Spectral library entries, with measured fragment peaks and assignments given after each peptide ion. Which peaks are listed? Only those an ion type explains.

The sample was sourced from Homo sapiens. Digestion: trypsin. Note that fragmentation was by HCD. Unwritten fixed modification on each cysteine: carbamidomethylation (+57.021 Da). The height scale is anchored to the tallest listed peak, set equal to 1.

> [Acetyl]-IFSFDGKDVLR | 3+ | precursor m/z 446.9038
120.08:0.492 "immonium F"
128.11:1.000 "a1"
175.12:0.151 "y1"
186.12:0.073 "internal GK"
207.11:0.471 "internal FS-CO"
215.10:0.017 "internal DV"
235.11:0.188 "internal FS"
263.10:0.038 "internal FD"
271.18:0.036 "y2-NH3"
275.17:0.225 "a2"
285.16:0.027 "b2-H2O"
288.20:0.070 "y2"
301.15:0.028 "internal DGK"
303.17:0.072 "b2"
315.70:0.029 "y5^2+"
344.21:0.175 "y6^2+"
372.19:0.035 "b3-H2O"
387.27:0.119 "y3"
390.20:0.074 "b3"
401.72:0.138 "y7^2+"
475.26:0.208 "y8^2+"
502.30:0.428 "y4"
509.77:0.039 "y9-H2O^2+"
518.77:0.340 "y9^2+"
592.31:0.184 "y10^2+"
630.39:0.065 "y5"
687.41:0.248 "y6"
802.44:0.339 "y7"
949.50:0.107 "y8"
Chance of being right: 0.99

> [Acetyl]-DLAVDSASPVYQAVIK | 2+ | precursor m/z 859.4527
129.10:0.061 "y1-H2O"
130.09:0.062 "y1-NH3"
136.08:0.083 "immonium Y"
147.11:0.043 "y1"
185.13:0.038 "internal LA"
243.13:0.065 "a2"
260.20:0.085 "y2"
271.13:0.760 "b2"
342.17:1.000 "b3"
363.17:0.078 "internal YQA"
441.24:0.274 "b4"
556.26:0.065 "b5"
658.36:0.061 "internal PVYQAV"
721.43:0.084 "y6"
917.55:0.343 "y8"
1004.58:0.292 "y9"
1162.66:0.096 "y11"
1277.68:0.113 "y12"
Chance of being right: 0.98

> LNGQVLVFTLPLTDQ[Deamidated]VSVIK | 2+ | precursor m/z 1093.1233
120.08:0.451 "immonium F"
129.10:0.220 "y1-H2O"
130.09:0.111 "y1-NH3"
147.11:0.198 "y1"
183.15:0.161 "internal LP-CO"
185.16:0.131 "internal VL-CO"
186.09:0.113 "internal GQ"
197.13:0.175 "internal TL-H2O"
211.14:0.134 "internal LP"
213.16:0.150 "internal VL"
215.14:0.105 "internal TL"
228.13:0.296 "b2"
285.16:0.300 "b3"
300.13:0.228 "internal NGQ"
341.22:0.108 "internal QVL"
396.19:0.179 "b4-NH3"
399.20:0.291 "internal NGQV"
413.21:0.209 "b4"
427.22:0.150 "internal PLTD"
495.25:0.323 "b5-NH3"
512.28:0.323 "b5"
556.26:0.225 "internal PLTDQ[Deamidated]"
608.34:0.174 "b6-NH3"
625.36:0.117 "b6"
655.33:0.218 "internal PLTDQ[Deamidated]V"
674.41:0.109 "y6"
707.42:0.139 "b7-NH3"
890.48:0.130 "y8"
1100.62:1.000 "y10"
1213.71:0.270 "y11"
1314.75:0.428 "y12"
1461.82:0.730 "y13"
1560.90:0.292 "y14"
1673.96:0.232 "y15"
Chance of being right: 0.99